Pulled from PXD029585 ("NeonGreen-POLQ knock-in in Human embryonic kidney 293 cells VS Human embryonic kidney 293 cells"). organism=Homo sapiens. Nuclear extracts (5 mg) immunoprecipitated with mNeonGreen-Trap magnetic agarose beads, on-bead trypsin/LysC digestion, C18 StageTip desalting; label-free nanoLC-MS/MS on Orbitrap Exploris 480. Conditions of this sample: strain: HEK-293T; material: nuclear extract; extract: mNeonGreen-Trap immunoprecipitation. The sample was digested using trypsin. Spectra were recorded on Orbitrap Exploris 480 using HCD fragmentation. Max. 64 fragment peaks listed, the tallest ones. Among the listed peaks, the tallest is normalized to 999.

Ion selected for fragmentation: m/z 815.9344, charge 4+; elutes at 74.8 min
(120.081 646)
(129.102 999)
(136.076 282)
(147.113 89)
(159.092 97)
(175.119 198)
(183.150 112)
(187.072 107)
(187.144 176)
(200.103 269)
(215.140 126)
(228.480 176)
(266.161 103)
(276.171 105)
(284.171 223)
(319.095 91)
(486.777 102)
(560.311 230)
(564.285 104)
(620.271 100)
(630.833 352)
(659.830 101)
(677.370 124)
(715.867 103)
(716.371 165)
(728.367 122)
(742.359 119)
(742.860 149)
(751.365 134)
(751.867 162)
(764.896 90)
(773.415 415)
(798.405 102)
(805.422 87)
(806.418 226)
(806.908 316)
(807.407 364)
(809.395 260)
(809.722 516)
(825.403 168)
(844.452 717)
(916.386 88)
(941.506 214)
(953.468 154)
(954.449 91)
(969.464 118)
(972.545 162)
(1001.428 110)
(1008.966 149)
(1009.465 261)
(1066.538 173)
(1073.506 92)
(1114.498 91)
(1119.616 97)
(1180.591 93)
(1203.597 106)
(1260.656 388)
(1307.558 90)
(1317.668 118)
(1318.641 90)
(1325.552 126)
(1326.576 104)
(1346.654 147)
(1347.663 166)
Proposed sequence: LTSTAGVQEELHLPLNSPLPGSELTKEPFR (confidence 0.60)
Observed mass: 3259.708 Da
Matched peaks:
mz,ion
120.081,F immonium
175.119,y1
187.144,a2
215.140,b2
630.833,y11 2+
941.506,y17 2+
1260.656,y11
Apparently also in the isolation window: EGLKDEEDFFDFKAGEEVLAR (3+, m/z 815.39): b2 187.072, y7 773.415, y8 844.452, b8 916.386, y9 972.545, y10 1119.616, b11 1325.552